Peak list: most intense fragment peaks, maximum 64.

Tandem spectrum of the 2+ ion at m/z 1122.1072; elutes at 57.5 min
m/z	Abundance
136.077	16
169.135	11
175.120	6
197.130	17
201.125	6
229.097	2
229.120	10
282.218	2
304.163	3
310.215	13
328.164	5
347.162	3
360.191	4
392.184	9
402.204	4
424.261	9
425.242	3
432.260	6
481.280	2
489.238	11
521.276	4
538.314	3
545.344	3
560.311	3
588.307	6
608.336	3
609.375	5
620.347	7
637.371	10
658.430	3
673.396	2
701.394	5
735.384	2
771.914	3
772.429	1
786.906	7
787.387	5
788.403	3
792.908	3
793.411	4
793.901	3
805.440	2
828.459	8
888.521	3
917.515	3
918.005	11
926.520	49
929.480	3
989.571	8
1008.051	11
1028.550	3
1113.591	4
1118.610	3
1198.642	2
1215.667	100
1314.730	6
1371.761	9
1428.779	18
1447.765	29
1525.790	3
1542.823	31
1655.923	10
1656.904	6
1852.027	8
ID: DLYPVINGGVPETTELLKER
Estimated confidence: confident, 99%
Formula: C100H163N25O33; Calculated mass: 2242.1845 Da; Precursor mass error: +6.8 ppm; Cleavages seen: 17 of 19; From protein: Aldehyde dehydrogenase, dimeric NADP-preferring (ALDH3A1, P30838); Residues: 161-180; Taxon: Homo sapiens; Measured neutral mass: 2242.200 Da; Order not shown by the fragments: D1-L2, T14-E15
Peak labels:
1215.667	y10
926.520	y17(2+)
1542.823	y14
1428.779	y13
197.130	internal PV
136.077	immonium Y
310.215	internal PVI
169.135	internal PV-CO
489.238	b4
1008.051	y18(2+)
918.005	y17-NH3(2+)
1655.923	y15
229.120	b2
1371.761	y12
392.184	b3
424.261	internal PVIN
989.571	y8
828.459	y15(2+)
1852.027	y17
201.125	a2
588.307	b5
175.120	y1
1314.730	y11
432.260	y3
328.164	internal NGGV
701.394	b6
1113.591	prec-NH3(2+)
608.336	y10(2+)
658.430	y5
545.344	y4
888.521	y7
1118.610	y9
560.311	a5
304.163	y2
1525.790	y14-NH3
917.515	y17-H2O(2+)
771.914	y14(2+)
1028.550	b10
929.480	b9
1198.642	y10-NH3
481.280	internal PVING
673.396	a6
229.097	internal NGG

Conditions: Sample species: Homo sapiens. Digestion: trypsin. How were the ions fragmented? By HCD.